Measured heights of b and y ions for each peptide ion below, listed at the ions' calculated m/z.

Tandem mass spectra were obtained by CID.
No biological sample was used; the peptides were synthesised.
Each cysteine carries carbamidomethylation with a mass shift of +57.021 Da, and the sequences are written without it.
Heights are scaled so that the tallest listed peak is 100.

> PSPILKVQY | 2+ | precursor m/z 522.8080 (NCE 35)
m/z: 182.081 | I: 5 "y1"
m/z: 185.092 | I: 9 "b2"
m/z: 269.155 | I: 7 "y4++"
m/z: 310.140 | I: 2 "y2"
m/z: 395.229 | I: 3 "b4"
m/z: 409.208 | I: 3 "y3"
m/z: 430.766 | I: 100 "y7++"
m/z: 432.271 | I: 4 "b8++"
m/z: 474.282 | I: 7 "y8++"
m/z: 508.313 | I: 12 "b5"
m/z: 537.303 | I: 4 "y4"
m/z: 636.408 | I: 3 "b6"
m/z: 650.387 | I: 10 "y5"
m/z: 735.476 | I: 3 "b7"
m/z: 763.471 | I: 3 "y6"
m/z: 860.524 | I: 38 "y7"
m/z: 863.535 | I: 4 "b8"
m/z: 947.556 | I: 2 "y8"

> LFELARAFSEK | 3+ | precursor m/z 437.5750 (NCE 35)
m/z: 261.160 | I: 14 "b2"
m/z: 390.202 | I: 2 "b3"
m/z: 404.719 | I: 4 "y7++"
m/z: 461.261 | I: 14 "y8++"
m/z: 525.783 | I: 100 "y9++"
m/z: 581.293 | I: 1 "y5"
m/z: 599.317 | I: 31 "y10++"

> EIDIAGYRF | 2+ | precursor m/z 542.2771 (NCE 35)
m/z: 166.086 | I: 5 "y1"
m/z: 243.134 | I: 5 "b2"
m/z: 322.187 | I: 23 "y2"
m/z: 358.161 | I: 7 "b3"
m/z: 363.700 | I: 1 "y6++"
m/z: 421.214 | I: 3 "y7++"
m/z: 459.738 | I: 12 "b8++"
m/z: 471.245 | I: 11 "b4"
m/z: 477.756 | I: 2 "y8++"
m/z: 485.251 | I: 13 "y3"
m/z: 599.304 | I: 2 "b6"
m/z: 613.309 | I: 100 "y5"
m/z: 726.393 | I: 7 "y6"
m/z: 762.367 | I: 3 "b7"
m/z: 841.420 | I: 21 "y7"
m/z: 918.468 | I: 8 "b8"

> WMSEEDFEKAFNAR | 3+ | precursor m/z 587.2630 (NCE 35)
m/z: 289.656 | I: 7 "y5++"
m/z: 318.127 | I: 6 "b2"
m/z: 353.703 | I: 2 "y6++"
m/z: 360.199 | I: 2 "y3"
m/z: 491.759 | I: 6 "y8++"
m/z: 507.267 | I: 5 "y4"
m/z: 549.272 | I: 4 "y9++"
m/z: 578.305 | I: 8 "y5"
m/z: 613.794 | I: 6 "y10++"
m/z: 678.315 | I: 6 "y11++"
m/z: 721.831 | I: 100 "y12++"
m/z: 778.271 | I: 2 "b6"
m/z: 787.351 | I: 12 "y13++"

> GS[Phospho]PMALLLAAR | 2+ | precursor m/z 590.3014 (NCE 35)
m/z: 175.119 | I: 4 "y1"
m/z: 225.027 | I: 2 "b2"
m/z: 246.156 | I: 26 "y2"
m/z: 272.184 | I: 1 "y5++"
m/z: 317.193 | I: 55 "y3"
m/z: 429.765 | I: 7 "y8++"
m/z: 430.277 | I: 72 "y4"
m/z: 453.120 | I: 10 "b4"
m/z: 478.292 | I: 100 "y9++"
m/z: 524.157 | I: 12 "b5"
m/z: 543.361 | I: 79 "y5"
m/z: 561.791 | I: 30 "y10++"
m/z: 637.242 | I: 8 "b6"
m/z: 656.445 | I: 68 "y6"
m/z: 727.482 | I: 32 "y7"
m/z: 750.326 | I: 29 "b7"
m/z: 858.523 | I: 9 "y8"
m/z: 863.410 | I: 14 "b8"
m/z: 934.447 | I: 13 "b9"
m/z: 955.576 | I: 10 "y9"
m/z: 1005.484 | I: 6 "b10"

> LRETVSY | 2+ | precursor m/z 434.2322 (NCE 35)
m/z: 182.081 | I: 73 "y1"
m/z: 250.645 | I: 8 "b4++"
m/z: 269.113 | I: 78 "y2"
m/z: 270.192 | I: 13 "b2"
m/z: 300.179 | I: 6 "b5++"
m/z: 343.695 | I: 19 "b6++"
m/z: 368.182 | I: 19 "y3"
m/z: 377.690 | I: 4 "y6++"
m/z: 399.235 | I: 5 "b3"
m/z: 469.229 | I: 3 "y4"
m/z: 500.283 | I: 6 "b4"
m/z: 598.272 | I: 6 "y5"
m/z: 599.351 | I: 100 "b5"
m/z: 686.383 | I: 95 "b6"
m/z: 754.373 | I: 3 "y6"

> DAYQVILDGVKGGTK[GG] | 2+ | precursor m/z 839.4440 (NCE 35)
m/z: 261.156 | I: 11 "y1"
m/z: 350.135 | I: 8 "b3"
m/z: 362.203 | I: 10 "y2"
m/z: 419.225 | I: 3 "y3"
m/z: 438.233 | I: 4 "y8++"
m/z: 476.246 | I: 25 "y4"
m/z: 478.193 | I: 20 "b4"
m/z: 494.775 | I: 1 "y9++"
m/z: 551.317 | I: 2 "y10++"
m/z: 577.262 | I: 56 "b5"
m/z: 600.851 | I: 8 "y11++"
m/z: 604.341 | I: 69 "y5"
m/z: 630.335 | I: 3 "b12++"
m/z: 658.846 | I: 2 "b13++"
m/z: 664.880 | I: 13 "y12++"
m/z: 690.346 | I: 50 "b6"
m/z: 703.410 | I: 20 "y6"
m/z: 709.370 | I: 2 "b14++"
m/z: 746.412 | I: 26 "y13++"
m/z: 760.431 | I: 87 "y7"
m/z: 781.930 | I: 2 "y14++"
m/z: 803.430 | I: 37 "b7"
m/z: 875.458 | I: 81 "y8"
m/z: 918.457 | I: 19 "b8"
m/z: 975.478 | I: 18 "b9"
m/z: 988.542 | I: 100 "y9"
m/z: 1074.547 | I: 40 "b10"
m/z: 1101.626 | I: 94 "y10"
m/z: 1200.695 | I: 32 "y11"
m/z: 1202.642 | I: 4 "b11"
m/z: 1259.663 | I: 4 "b12"
m/z: 1316.684 | I: 7 "b13"
m/z: 1328.753 | I: 4 "y12"
m/z: 1417.732 | I: 20 "b14"

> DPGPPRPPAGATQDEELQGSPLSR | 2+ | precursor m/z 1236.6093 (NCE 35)
m/z: 1102.059 | I: 33 "y21++"
m/z: 1115.569 | I: 50 "y10"
m/z: 1130.569 | I: 100 "y22++"
m/z: 1242.623 | I: 17 "b13"